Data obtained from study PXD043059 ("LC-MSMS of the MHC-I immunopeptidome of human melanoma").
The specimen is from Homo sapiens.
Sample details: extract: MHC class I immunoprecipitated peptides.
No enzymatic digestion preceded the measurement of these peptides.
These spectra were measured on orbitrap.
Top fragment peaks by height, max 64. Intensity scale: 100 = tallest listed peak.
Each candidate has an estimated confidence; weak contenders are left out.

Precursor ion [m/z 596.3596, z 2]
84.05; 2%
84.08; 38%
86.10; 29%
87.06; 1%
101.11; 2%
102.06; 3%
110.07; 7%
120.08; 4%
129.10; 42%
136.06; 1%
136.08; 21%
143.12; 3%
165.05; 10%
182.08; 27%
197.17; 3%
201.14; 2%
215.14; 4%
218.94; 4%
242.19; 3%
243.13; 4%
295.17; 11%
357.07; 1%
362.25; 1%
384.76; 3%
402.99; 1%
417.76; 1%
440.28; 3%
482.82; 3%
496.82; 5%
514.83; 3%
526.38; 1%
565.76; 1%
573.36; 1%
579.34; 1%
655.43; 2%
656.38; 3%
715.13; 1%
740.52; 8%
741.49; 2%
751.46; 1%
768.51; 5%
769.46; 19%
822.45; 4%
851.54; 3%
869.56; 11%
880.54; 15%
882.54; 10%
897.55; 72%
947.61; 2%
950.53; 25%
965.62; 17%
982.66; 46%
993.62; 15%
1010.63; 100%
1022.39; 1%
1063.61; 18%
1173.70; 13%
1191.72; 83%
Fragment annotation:
- y1, 182.08
- y2, 295.17
- y6, 822.45
- y7, 950.53
- y8, 1063.61
- b2, 242.19
- b4, 526.38
- b5, 655.43
- b6, 768.51
- b6++, 384.76
- b7, 897.55
- b8, 1010.63
- b7-NH3, 880.54
- b7-H2O++, 440.28
- b8-NH3, 993.62
- b8-H2O++, 496.82
- a1, 101.11
- a6, 740.52
- a7, 869.56
- precursor, 1191.72
- int(EI-CO), 215.14
- int(EI), 243.13
- immonium E-H2O, 84.05
- immonium K-NH3, 84.08
- immonium L/I, 86.10
- immonium E, 102.06
- immonium Y, 136.08
Sequences that fit:
  KLKREIELY (99%)
PTMs: none
Theoretical neutral mass: 1190.7023 Da
Mass error: +2.0 ppm
Intensity explained: 71%
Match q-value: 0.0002
Taxon: Homo sapiens
Observed mass: 1190.705 Da
Stretches of unproven order: none